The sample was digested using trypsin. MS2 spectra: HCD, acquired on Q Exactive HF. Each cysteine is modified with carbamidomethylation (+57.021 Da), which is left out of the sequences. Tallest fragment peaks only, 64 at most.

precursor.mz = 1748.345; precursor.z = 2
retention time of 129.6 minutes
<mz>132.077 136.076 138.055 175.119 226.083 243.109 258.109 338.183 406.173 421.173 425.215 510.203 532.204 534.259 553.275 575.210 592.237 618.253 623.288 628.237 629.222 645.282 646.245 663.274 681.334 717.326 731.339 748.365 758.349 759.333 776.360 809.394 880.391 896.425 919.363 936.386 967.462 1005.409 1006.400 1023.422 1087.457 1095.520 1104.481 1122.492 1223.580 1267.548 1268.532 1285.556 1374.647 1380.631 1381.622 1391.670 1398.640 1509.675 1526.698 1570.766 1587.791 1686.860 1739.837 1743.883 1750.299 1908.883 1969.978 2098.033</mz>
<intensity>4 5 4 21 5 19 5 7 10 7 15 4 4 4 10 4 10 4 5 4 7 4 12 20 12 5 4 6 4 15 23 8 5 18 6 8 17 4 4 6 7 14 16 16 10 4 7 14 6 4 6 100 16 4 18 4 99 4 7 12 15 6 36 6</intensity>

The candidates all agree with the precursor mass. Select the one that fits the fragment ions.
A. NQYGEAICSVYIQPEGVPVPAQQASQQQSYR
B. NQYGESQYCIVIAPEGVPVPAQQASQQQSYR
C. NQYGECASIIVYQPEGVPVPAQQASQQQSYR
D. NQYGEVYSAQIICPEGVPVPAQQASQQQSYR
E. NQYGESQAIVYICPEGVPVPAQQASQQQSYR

A fits best. Matched b and y ions by option: 28 for A, 20 for B, 23 for C, 20 for D and 20 for E.

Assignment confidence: 99%
Peak assignments:
175.12,y1
338.18,y2
425.22,y3
553.28,y4
681.33,y5
809.39,y6
896.43,y7
967.46,y8
1095.52,y9
1223.58,y10
1391.67,y12
1587.79,y14
1686.86,y15
1743.88,y16
1969.98,y18
2098.03,y19
243.11,b2
406.17,b3
592.24,b5
663.27,b6
776.36,b7
936.39,b8
1023.42,b9
1122.49,b10
1285.56,b11
1398.64,b12
1526.70,b13
1908.88,b17
1374.65,y12-NH3
1570.77,y14-NH3
226.08,b2-NH3
575.21,b5-NH3
646.25,b6-NH3
758.35,b7-H2O
759.33,b7-NH3
919.36,b8-NH3
1005.41,b9-H2O
1006.40,b9-NH3
1104.48,b10-H2O
1267.55,b11-H2O
1268.53,b11-NH3
1380.63,b12-H2O
1381.62,b12-NH3
1509.68,b13-NH3
748.37,a7
1739.84,parent-NH3^2
258.11,GEA internal
421.17,YGEA internal
510.20,CSVY internal
136.08,imm. Y